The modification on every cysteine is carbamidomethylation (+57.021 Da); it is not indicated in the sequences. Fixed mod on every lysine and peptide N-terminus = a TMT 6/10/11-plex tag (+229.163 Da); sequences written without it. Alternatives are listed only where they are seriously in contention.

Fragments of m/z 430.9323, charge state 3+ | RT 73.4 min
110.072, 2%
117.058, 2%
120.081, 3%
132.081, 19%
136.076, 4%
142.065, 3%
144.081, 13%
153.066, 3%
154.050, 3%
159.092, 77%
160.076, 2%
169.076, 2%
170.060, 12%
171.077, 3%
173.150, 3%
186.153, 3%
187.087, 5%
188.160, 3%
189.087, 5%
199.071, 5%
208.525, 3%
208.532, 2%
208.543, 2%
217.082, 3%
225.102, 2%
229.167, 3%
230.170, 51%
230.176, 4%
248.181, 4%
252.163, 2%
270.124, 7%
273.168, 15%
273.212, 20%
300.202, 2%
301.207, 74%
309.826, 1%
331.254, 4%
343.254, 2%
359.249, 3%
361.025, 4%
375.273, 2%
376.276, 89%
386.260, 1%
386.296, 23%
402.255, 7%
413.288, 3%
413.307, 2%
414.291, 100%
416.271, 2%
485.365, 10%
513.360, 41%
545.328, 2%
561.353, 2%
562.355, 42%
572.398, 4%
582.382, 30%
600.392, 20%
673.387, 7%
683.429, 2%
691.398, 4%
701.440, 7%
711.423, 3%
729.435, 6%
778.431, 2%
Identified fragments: [(376.28, "y1 +K"), (562.36, "y2 +W"), (691.40, "y3 +E"), (778.43, "y4 +S"), (301.21, "b1 +A"), (414.29, "b2 +L"), (513.36, "b3 +V"), (600.39, "b4 +S"), (729.44, "b5 +E"), (359.25, "y1-NH3"), (545.33, "y2-NH3"), (273.17, "y2-NH3++"), (673.39, "y3-H2O"), (582.38, "b4-H2O"), (711.42, "b5-H2O"), (273.21, "a1"), (386.30, "a2"), (485.37, "a3"), (572.40, "a4"), (701.44, "a5"), (189.09, "internal-SE-CO"), (199.07, "internal-SE-H2O"), (217.08, "internal-SE"), (159.09, "imm W"), (230.17, "whole tag")]
Leading candidate: ALVSEWK
Probability correct: 0.99
Competing matches: none
Calculated monoisotopic mass: 1289.7749 Da | Precursor error: +0.1 ppm | Explained intensity: 81% | Backbone bonds with an ion: 6 of 6 | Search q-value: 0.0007 | Measured neutral mass: 1289.775 Da

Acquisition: The analysed material came from Homo sapiens. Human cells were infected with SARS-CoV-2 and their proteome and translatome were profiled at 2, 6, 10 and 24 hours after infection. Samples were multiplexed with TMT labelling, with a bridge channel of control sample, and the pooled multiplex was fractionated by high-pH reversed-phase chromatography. Conditions of this sample: run type: fraction series; material: cells; fraction: 6. Protease for the digest: trypsin. Mass spectrometer Q Exactive HF, fragmentation HCD.